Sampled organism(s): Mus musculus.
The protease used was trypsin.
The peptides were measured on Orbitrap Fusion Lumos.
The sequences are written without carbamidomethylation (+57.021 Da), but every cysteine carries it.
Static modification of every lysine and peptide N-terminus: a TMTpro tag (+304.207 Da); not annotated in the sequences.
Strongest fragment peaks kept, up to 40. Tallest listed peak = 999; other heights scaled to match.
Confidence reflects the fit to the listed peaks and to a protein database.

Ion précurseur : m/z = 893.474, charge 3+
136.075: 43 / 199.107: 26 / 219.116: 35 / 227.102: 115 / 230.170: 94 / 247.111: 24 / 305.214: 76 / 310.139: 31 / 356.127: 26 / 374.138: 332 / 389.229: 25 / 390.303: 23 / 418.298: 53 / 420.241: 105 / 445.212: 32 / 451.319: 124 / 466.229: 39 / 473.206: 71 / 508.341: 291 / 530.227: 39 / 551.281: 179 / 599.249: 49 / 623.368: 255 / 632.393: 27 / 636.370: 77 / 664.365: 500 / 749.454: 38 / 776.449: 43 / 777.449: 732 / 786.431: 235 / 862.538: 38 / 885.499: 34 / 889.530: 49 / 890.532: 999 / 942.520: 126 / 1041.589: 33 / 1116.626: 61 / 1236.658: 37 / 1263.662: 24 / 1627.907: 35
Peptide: DMIILPEM[Oxidation]VGSMVGVYN[Deamidated]GK [95%]
PTMs: oxidation on M8 and deamidation on N17
Formula: C106[13C]14H198N22[15N]4O35S3
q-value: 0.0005
Protein: Small ribosomal subunit protein uS19 (Rps15, P62843)
Location: 82-100
Protein's organism: Mus musculus
Neutral mass: 2677.400 Da
Residues the ladder does not order: P6-E7, V9-M12
Ions assigned:
136.075: 43 imm. Y / 199.107: 26 internal PE-CO / 219.116: 35 internal M[Oxidation]V-CO / 227.102: 115 internal PE / 230.170: 94 ? / 247.111: 24 internal M[Oxidation]V / 305.214: 76 intact tag / 310.139: 31 ? / 356.127: 26 internal PEM[Oxidation]-H2O / 374.138: 332 internal PEM[Oxidation] / 389.229: 25 ? / 390.303: 23 ? / 418.298: 53 ? / 420.241: 105 b1+ / 445.212: 32 ? / 451.319: 124 y1+ / 466.229: 39 ? / 473.206: 71 internal PEM[Oxidation]V / 508.341: 291 y2+ / 530.227: 39 internal PEM[Oxidation]VG / 551.281: 179 b2+ / 599.249: 49 ? / 623.368: 255 y3+ / 632.393: 27 ? / 636.370: 77 a3+ / 664.365: 500 b3+ / 749.454: 38 a4+ / 776.449: 43 ? / 777.449: 732 b4+ / 786.431: 235 y4+ / 862.538: 38 a5+ / 885.499: 34 y5+ / 889.530: 49 ? / 890.532: 999 b5+ / 942.520: 126 y6+ / 1041.589: 33 y7+ / 1116.626: 61 b7+ / 1236.658: 37 ? / 1263.662: 24 b8+ / 1627.907: 35 ?